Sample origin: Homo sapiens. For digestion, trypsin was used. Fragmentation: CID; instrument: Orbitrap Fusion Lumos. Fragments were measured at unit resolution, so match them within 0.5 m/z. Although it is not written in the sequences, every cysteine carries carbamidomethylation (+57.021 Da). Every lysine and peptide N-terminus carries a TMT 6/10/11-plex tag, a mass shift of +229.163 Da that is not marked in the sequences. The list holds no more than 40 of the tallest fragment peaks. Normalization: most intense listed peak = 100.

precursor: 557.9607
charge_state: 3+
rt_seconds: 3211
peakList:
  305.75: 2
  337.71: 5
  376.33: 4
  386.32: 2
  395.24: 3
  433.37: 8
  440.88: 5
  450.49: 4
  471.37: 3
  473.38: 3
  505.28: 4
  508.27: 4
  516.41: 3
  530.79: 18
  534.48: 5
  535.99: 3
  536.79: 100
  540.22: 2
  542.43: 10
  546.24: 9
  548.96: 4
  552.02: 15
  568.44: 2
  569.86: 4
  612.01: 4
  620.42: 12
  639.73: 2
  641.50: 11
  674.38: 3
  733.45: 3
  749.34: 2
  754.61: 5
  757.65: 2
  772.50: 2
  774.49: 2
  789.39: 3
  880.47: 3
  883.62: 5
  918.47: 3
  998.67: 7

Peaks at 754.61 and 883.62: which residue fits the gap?
The peaks are 129.01 apart, matching glutamate (E) with residue mass 129.04.

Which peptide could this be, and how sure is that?
IQAVLEDHSQM[Oxidation]R (prob. 0.99)

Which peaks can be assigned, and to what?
{"y5^2": 337.71, "y6^2": 395.24, "b6-18^2": 433.37, "b2": 471.37, "y8^2": 516.41, "b3": 542.43, "precursor-18^3": 552.02, "b9^2": 612.01, "b4": 641.50, "y5": 674.38, "b5": 754.61, "y6": 789.39, "b6": 883.62, "y7": 918.47, "b7": 998.67}

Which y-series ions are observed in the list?
y5, y6, y7 and y8.

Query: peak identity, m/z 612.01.
m/z 612.01 is assigned as b9^2, that is, the first 9 residues (IQAVLEDHS), charge 2+.

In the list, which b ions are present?
b2, b3, b4, b5, b6, b7 and b9.